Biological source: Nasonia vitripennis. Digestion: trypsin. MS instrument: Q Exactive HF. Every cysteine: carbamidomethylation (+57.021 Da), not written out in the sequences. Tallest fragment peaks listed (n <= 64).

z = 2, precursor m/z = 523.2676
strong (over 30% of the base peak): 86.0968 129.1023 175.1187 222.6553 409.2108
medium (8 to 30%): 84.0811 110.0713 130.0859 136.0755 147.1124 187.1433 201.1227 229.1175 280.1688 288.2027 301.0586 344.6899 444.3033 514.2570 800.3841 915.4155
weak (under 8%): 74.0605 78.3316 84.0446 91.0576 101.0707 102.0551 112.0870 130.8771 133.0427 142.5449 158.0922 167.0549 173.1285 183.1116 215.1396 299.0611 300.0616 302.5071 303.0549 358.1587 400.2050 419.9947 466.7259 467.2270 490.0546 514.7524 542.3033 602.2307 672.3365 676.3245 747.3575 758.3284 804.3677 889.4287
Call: LDEEDRLR
Conf.: almost certain
Competing matches: n/a
Matched intensity: 57% | Bonds covered: 7 of 7 | Organism: Nasonia vitripennis | Measured neutral mass: 1044.521 Da | Residues the ladder does not order: none
Fragment matches: E-H2O immonium = 84.0446; L/I immonium = 86.0968; E immonium = 102.0551; R-NH3 immonium = 112.0870; y1-NH3 = 158.0922; y1 = 175.1187; a2 = 201.1227; b2 = 229.1175; y4(2+) = 280.1688; y2 = 288.2027; y5(2+) = 344.6899; b3 = 358.1587; y6-H2O(2+) = 400.2050; y6(2+) = 409.2108; y3 = 444.3033; y7(2+) = 466.7259; y7(2+) 13C = 467.2270; p-H2O(2+) = 514.2570; p-NH3(2+) = 514.7524; y4-NH3 = 542.3033; b5 = 602.2307; b6 = 758.3284; y6-NH3 = 800.3841; y7-NH3 = 915.4155